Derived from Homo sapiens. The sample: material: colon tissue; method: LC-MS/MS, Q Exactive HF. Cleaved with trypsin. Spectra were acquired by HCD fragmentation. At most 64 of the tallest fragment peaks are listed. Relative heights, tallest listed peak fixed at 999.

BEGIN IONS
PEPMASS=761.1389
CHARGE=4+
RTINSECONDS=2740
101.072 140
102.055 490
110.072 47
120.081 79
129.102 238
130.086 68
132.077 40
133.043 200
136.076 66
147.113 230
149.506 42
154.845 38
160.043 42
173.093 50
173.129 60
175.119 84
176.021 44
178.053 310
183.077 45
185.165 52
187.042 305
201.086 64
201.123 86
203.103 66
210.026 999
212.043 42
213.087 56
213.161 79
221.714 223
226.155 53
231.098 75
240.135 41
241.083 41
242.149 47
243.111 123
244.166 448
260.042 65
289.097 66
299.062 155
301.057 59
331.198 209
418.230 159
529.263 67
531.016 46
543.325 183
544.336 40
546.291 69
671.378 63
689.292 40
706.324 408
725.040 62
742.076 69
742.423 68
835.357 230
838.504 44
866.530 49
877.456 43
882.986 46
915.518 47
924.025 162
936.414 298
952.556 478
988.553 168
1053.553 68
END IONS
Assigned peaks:
147.113	y1
244.166	y2
331.198	y3
418.230	y4
546.291	y5
706.324	y6
835.357	y7
936.414	y8
201.086	b2
866.530	b16²⁺
924.025	b17²⁺
988.553	b18²⁺
129.102	y1-H2O
130.086	y1-NH3
226.155	y2-H2O
529.263	y5-NH3
689.292	y6-NH3
183.077	b2-H2O
915.518	b17-NH3²⁺
102.055	a1
173.093	a2
242.149	internal LAG
101.072	Q immonium
133.043	C(cam) immonium
Plausible peptides:
  EALQLRPTRKPLSLAGDEETEC[Carbamidomethyl]QSSPK picked at isotope +1 [0.90]
Mods: carbamidomethylation on C22
Measured neutral mass: 3040.526 Da (M+1 peak)